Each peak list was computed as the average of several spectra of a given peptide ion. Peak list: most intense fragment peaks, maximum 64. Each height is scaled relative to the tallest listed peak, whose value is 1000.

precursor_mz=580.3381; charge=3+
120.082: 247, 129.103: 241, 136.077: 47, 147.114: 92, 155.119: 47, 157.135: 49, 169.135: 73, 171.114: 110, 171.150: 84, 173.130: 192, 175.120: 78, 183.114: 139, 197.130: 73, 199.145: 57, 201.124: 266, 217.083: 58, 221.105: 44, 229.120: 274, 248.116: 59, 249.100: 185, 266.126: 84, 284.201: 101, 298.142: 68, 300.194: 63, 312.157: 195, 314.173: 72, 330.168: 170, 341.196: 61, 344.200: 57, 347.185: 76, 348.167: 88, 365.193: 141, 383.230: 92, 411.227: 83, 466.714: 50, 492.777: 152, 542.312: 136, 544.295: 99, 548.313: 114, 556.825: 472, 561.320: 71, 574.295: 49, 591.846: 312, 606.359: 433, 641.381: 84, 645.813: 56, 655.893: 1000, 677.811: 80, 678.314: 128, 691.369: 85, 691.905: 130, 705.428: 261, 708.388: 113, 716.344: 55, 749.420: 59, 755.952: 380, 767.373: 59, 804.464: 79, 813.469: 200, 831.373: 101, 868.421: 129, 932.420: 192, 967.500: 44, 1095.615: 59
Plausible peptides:
1. LDTVVVPTNRPMIRK (0.99)
Formula: C76H135N23O21S
Monoisotopic mass: 1737.9924 Da
Matched intensity: 53%
Backbone bonds with an ion: 8 of 14
Protein: Protein translocase subunit SecA (secA, P10408)
Organism: Escherichia coli
Identified fragments: 147.114 [y1]; 556.825 [y9^2]; 606.359 [y10^2]; 655.893 [y11^2]; 705.428 [y12^2]; 755.952 [y13^2]; 813.469 [y14^2]; 229.120 [b2]; 330.168 [b3]; 1095.615 [b10]; 548.313 [b10^2]; 129.103 [y1-H2O]; 804.464 [y14-H2O^2]; 312.157 [b3-H2O]; 411.227 [b4-H2O]; 201.124 [a2]; 169.135 [int(VP-CO)]; 171.150 [int(VV-CO)]; 197.130 [int(VP)]; 199.145 [int(VV)]; 217.083 [int(DT)]; 300.194 [int(TVV)]

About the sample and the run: Sampled organism(s): Escherichia coli. Fragmentation type: HCD.